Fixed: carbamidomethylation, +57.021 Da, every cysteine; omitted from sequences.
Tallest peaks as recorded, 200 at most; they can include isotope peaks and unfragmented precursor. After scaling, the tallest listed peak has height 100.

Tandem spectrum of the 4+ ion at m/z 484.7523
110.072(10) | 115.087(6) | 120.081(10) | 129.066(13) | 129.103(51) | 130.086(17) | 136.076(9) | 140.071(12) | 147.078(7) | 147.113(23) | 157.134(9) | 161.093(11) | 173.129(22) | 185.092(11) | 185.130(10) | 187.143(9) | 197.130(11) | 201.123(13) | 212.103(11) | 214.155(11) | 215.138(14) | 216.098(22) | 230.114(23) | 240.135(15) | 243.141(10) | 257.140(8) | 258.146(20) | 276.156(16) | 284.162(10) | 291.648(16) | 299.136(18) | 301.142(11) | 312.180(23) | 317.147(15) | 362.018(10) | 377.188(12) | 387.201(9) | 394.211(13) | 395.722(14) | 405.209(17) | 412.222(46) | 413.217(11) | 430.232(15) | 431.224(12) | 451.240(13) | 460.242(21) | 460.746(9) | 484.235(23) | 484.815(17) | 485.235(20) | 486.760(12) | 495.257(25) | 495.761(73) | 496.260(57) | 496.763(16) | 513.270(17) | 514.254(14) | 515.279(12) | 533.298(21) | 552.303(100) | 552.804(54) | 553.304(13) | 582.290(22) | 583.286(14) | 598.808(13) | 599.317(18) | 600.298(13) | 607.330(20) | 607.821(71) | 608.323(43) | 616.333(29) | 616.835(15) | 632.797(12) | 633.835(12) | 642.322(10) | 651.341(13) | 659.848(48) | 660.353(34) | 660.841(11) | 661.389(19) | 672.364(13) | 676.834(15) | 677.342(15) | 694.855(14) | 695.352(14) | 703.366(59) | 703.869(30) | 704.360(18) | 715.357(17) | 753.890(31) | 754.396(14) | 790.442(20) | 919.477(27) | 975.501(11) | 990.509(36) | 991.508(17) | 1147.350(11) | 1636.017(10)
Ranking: {"QTSLTSSQLAEEKKEEK": "99%"}
PTMs: none; Formula: C80H138N22O33; Share of listed intensity explained: 70%; Backbone bonds with an ion: 14 of 16; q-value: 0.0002; From protein: Angiomotin-like protein 1 (AMOTL1, Q8IY63); Taxon: Homo sapiens; Precursor neutral mass: 1934.980 Da
Annotated peaks: 552.303 [y9²⁺] | 495.761 [y8²⁺] | 607.821 [y10-NH3²⁺] | 703.366 [y12²⁺] | 496.260 [y8²⁺ iso1] | 552.804 [y9²⁺ iso1] | 129.103 [y1-H2O] | 659.848 [y11²⁺] | 412.222 [b4-H2O] | 608.323 [y10-NH3²⁺ iso1] | 990.509 [y8] | 660.353 [y11²⁺ iso1] | 753.890 [y13²⁺] | 703.869 [y12²⁺ iso1] | 616.333 [y10²⁺] | 919.477 [y7] | 230.114 [b2] | 147.113 [y1] | 173.129 [internal SL-CO] | 216.098 [internal SQ] | 460.242 [y7²⁺] | 533.298 [y4] | 790.442 [y6] | 258.146 [y2-H2O] | 607.330 [y10-H2O²⁺] | 661.389 [y5] | 299.136 [b3-H2O] | 513.270 [b5-H2O] | 130.086 [y1-NH3] | 991.508 [y8 iso1] | 276.156 [y2] | 496.763 [y8²⁺ iso2] | 430.232 [b4] | 616.835 [y10²⁺ iso1] | 317.147 [b3] | 395.722 [y6²⁺] | 694.855 [y12-NH3²⁺] | 215.138 [internal LT] | 514.254 [b5-NH3] | 695.352 [y12-NH3²⁺ iso1] | 754.396 [y13²⁺ iso1] | 451.240 [y7-H2O²⁺] | 600.298 [b6-H2O] | 553.304 [y9²⁺ iso2] | 651.341 [y11-NH3²⁺] | 201.123 [internal SL] | 486.760 [y8-H2O²⁺] | 212.103 [b2-H2O] | 197.130 [internal LT-H2O] | 185.130 [internal LA] | 157.134 [internal LA-CO] | 460.746 [y7²⁺ iso1] | 187.143 [internal LT-CO]

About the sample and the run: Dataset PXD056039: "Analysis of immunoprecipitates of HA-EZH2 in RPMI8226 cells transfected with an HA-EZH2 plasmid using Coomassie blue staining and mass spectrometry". The sample derives from Homo sapiens. The sample: strain: RPMI8226; material: myeloma cell line immunoprecipitate; genotype: transfected with HA-EZH2 plasmid; treatment: anti-HA immunoprecipitation (bait HA-EZH2); extract: anti-HA immunoprecipitate, SDS-PAGE gel band, trypsin digest. Protease used: trypsin. Fragmentation by HCD; spectra measured on LTQ Orbitrap.